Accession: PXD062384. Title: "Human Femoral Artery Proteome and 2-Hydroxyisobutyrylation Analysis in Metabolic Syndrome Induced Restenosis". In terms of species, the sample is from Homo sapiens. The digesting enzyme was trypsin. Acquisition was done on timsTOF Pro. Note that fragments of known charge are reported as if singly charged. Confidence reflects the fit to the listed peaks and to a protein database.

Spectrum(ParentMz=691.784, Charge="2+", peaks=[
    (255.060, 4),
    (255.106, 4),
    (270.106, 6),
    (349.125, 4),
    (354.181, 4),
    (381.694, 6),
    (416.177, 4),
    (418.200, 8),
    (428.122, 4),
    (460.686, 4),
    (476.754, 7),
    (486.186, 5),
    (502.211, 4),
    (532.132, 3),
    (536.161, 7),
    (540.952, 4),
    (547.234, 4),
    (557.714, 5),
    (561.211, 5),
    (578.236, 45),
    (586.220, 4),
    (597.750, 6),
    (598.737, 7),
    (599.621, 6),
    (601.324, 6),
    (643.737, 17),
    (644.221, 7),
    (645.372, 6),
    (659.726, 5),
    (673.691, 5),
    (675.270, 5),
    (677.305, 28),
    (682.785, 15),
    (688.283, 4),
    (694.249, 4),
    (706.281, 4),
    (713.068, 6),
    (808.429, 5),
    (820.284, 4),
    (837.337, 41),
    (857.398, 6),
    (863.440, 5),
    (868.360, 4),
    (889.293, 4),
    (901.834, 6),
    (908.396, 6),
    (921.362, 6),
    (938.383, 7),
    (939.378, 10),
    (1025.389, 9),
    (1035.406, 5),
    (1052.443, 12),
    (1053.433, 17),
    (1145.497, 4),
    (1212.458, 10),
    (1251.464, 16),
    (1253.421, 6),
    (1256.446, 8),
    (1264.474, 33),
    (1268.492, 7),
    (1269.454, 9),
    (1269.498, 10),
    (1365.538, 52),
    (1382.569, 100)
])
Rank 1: IGC[+57.0215]NTC[+57.0215]VC[+57.0215]QDR, 99%
Backbone bonds with an ion: 6 of 10
Residues whose order the peaks leave open: I1-G2, C3-N4, Q9-R11
Labelled peaks: 418.200 y3, 578.236 y4, 677.305 y5, 837.337 y6, 938.383 y7, 1212.458 y9, 561.211 y4-17, 921.362 y7-17, 460.686 y7-18(2+), 1035.406 y8-17, 1251.464 y10-18, 682.785 precursor-18(2+), 1382.569 precursor, 536.161 internal C[+57.0215]NTC[+57.0215]